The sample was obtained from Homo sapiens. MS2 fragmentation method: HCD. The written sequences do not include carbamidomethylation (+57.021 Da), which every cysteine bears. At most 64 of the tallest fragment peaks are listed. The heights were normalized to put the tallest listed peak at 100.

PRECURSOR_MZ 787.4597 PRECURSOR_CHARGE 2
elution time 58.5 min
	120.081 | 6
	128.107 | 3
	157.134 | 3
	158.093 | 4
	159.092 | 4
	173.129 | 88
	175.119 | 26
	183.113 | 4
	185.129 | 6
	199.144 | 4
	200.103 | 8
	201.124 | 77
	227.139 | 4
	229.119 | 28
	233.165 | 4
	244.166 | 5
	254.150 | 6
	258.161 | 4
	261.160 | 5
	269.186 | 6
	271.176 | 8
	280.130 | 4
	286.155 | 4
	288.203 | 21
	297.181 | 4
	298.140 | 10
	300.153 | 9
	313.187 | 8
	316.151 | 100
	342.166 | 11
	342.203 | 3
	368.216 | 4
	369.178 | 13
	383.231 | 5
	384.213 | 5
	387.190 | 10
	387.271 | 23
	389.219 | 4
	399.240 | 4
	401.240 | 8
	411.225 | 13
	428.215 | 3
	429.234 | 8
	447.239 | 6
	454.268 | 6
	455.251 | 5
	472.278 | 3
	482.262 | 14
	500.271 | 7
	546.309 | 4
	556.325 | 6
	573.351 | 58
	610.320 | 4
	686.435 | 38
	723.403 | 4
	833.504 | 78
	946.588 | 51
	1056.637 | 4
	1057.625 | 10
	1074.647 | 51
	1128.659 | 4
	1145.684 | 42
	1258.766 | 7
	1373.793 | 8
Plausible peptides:
  SLDLAQLFIWVLR (confidence 99%)
Mods: none; Formula: C76H120N18O18; Matched intensity: 90%; Backbone bonds with an ion: 11 of 12; Protein: GDP-L-fucose synthase (GFUS, Q13630); Taxon: Homo sapiens; Observed mass: 1572.905 Da; Order not shown by the fragments: S1-L2
Fragment annotation:
* 316.151 = b3
* 173.129 = a2
* 833.504 = y6
* 201.124 = b2
* 573.351 = y4
* 1074.647 = y8
* 946.588 = y7
* 1145.684 = y9
* 686.435 = y5
* 229.119 = internal-LD
* 175.119 = y1
* 387.271 = y3
* 288.203 = y2
* 482.262 = b5-18
* 411.225 = b4-18
* 298.140 = b3-18
* 1057.625 = y8-17
* 300.153 = internal-DLA
* 313.187 = internal-LAQ
* 429.234 = b4
* 271.176 = y2-17
* 401.240 = a4
* 200.103 = internal-AQ
* 1373.793 = y11
* 1258.766 = y10
* 500.271 = b5
* 120.081 = imm F
* 556.325 = y4-17
* 185.129 = internal-LA
* 447.239 = internal-FIW
* 261.160 = internal-LF
* 159.092 = imm W
* 233.165 = internal-LF-28
* 286.155 = internal-WV
* 1128.659 = y9-17
* 610.320 = b6-18
* 723.403 = b7-18
* 183.113 = b2-18
* 158.093 = y1-17
* 546.309 = internal-FIWV
* 258.161 = internal-WV-28
* 389.219 = internal-QLF
* 399.240 = internal-IWV
* 472.278 = a5
* 157.134 = internal-LA-28
* 342.203 = internal-LDL
* 428.215 = internal-DLAQ